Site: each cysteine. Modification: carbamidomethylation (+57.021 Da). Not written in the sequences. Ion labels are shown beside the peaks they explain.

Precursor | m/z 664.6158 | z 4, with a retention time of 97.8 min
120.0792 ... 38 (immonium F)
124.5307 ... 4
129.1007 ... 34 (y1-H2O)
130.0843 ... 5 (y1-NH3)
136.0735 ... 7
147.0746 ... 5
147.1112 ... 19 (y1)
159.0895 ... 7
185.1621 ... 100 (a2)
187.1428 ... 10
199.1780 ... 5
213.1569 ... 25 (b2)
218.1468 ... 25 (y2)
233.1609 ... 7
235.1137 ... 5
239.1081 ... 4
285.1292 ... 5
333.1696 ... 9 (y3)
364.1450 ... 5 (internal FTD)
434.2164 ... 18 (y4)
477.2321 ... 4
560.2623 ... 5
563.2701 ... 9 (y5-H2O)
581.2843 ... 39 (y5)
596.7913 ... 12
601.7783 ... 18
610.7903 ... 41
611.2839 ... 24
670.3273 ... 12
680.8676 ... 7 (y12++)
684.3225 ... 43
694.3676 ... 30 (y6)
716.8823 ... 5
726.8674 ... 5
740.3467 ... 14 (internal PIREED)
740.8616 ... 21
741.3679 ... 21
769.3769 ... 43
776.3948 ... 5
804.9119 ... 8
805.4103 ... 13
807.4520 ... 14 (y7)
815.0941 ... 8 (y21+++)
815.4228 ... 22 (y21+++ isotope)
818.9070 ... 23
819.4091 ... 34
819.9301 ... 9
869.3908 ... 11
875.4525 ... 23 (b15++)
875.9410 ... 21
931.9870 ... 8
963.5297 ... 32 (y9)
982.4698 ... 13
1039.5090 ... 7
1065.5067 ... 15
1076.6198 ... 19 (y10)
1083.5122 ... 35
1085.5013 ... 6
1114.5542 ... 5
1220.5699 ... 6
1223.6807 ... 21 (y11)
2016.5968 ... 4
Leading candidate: LVPIREEDEITHFIGVLLFTDAK (prob. 90%)
Theoretical neutral mass: 2654.4320 Da | Mass error: +0.8 ppm | Matched intensity: 49% | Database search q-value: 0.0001 | Observed mass: 2654.434 Da

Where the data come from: Sample species: Arabidopsis thaliana. Digestion protease: trypsin. Recorded with HCD fragmentation (instrument: Orbitrap Exploris 480).